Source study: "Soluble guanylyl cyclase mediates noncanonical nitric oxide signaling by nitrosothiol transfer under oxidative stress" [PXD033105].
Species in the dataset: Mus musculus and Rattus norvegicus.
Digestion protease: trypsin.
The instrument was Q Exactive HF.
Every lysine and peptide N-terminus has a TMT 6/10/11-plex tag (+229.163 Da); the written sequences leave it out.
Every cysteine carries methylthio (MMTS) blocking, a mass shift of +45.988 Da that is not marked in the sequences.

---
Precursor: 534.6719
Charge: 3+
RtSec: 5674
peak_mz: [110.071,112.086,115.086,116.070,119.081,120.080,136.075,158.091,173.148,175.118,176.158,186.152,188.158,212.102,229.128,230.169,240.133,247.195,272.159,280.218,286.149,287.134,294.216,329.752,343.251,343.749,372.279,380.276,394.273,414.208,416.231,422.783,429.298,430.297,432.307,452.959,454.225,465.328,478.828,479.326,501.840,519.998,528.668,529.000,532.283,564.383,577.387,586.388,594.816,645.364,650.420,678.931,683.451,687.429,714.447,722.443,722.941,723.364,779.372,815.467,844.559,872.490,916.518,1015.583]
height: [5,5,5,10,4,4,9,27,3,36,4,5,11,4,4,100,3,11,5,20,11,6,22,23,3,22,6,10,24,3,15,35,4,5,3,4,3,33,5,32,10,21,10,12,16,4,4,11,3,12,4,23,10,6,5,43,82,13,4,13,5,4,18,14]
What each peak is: y1 175.118 | y5 532.283 | y6 645.364 | y8 815.467 | y9 916.518 | y10 1015.583 | b1++ 294.216 | b2++ 343.749 | b3++ 394.273 | b4 844.559 | b4++ 422.783 | b5++ 479.326 | b7++ 586.388 | b8++ 650.420 | b9++ 678.931 | b10++ 714.447 | y1-NH3 158.091 | y2-NH3 229.128 | y3-NH3 286.149 | y4-NH3 414.208 | b7-H2O++ 577.387 | precursor-H2O+++ 528.668 | precursor-NH3+++ 529.000 | int(TGI) 272.159 | int(TQG) 287.134 | imm R-NH3 112.086 | intact tag 230.169
Assignment: KVTGIITQGAR (0.99)
Modified residues: only the fixed ones | Formula: C65[13C]8H130N18[15N]2O19 | Calculated mass: 1601.0030 Da | Share of listed intensity explained: 54% | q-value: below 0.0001 | Source protein: Lactadherin (Mfge8, P70490) | Precursor neutral mass: 1600.994 Da | Stretches of unproven order: none